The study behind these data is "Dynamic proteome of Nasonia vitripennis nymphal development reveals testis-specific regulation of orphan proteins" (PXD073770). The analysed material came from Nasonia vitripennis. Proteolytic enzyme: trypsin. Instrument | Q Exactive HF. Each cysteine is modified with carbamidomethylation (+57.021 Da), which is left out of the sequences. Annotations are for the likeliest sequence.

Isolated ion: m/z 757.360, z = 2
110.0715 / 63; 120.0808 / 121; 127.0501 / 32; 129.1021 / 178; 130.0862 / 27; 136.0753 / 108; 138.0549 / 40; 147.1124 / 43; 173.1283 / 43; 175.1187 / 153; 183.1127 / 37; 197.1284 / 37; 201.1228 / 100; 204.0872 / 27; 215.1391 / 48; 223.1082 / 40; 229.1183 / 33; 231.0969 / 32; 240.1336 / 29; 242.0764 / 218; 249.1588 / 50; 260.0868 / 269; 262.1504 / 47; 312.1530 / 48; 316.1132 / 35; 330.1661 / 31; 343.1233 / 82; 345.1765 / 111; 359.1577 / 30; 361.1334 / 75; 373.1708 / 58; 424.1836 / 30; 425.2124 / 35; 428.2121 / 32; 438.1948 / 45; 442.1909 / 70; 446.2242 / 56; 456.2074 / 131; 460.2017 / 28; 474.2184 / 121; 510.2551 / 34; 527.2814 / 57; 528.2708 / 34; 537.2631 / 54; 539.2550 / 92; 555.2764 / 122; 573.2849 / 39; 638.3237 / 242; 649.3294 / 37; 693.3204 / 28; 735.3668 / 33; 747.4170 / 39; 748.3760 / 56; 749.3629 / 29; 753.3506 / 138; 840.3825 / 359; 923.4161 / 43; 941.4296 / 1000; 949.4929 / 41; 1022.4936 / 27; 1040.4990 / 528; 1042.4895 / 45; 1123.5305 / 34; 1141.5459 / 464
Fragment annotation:
127.0501  b2-18
136.0753  Y immonium
173.1283  TV-28 internal
175.1187  y1
183.1127  TV-18 internal
197.1284  LT-18 internal
201.1228  TV internal
215.1391  LT internal
229.1183  DL internal
242.0764  b3-18
260.0868  b3
262.1504  y2
312.1530  DLT-18 internal
330.1661  DLT internal
345.1765  a4
373.1708  b4
425.2124  y3
446.2242  a5
456.2074  b5-18
474.2184  b5
539.2550  y4
555.2764  b6-18
573.2849  b6
638.3237  y5
753.3506  y6
840.3825  y7
923.4161  y8-18
941.4296  y8
1022.4936  y9-18
1040.4990  y9
1123.5305  y10-18
1141.5459  y10
Suggested sequence: GSDLTVTSDVNYSR [high]
Chemical formula: C62H100N18O26; Matched intensity: 75%; Bond coverage: 11 of 13; Protein's organism: Nasonia vitripennis